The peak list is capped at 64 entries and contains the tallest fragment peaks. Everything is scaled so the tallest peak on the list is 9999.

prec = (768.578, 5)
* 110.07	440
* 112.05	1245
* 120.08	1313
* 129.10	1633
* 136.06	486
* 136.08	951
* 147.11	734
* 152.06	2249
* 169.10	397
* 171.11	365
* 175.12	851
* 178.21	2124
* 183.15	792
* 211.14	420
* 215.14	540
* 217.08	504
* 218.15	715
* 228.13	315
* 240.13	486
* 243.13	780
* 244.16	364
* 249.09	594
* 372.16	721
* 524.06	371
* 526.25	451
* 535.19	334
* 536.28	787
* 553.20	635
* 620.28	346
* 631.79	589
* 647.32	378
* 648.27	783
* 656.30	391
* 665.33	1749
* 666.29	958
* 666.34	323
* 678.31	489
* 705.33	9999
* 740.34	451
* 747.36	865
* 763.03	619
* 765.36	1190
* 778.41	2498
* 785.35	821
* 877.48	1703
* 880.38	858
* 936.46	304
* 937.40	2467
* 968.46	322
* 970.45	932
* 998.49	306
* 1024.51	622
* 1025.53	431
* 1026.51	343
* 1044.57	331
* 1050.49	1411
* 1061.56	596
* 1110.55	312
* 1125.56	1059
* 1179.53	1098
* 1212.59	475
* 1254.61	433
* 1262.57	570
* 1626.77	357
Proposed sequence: unknown

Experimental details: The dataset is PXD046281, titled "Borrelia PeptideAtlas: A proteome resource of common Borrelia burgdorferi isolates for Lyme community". Organism of origin: Borreliella burgdorferi. Experimental condition: run type: fraction series; strain: B31-5A4; extract: total proteome, high pH reversed-phase fractionation; fraction: fraction 1.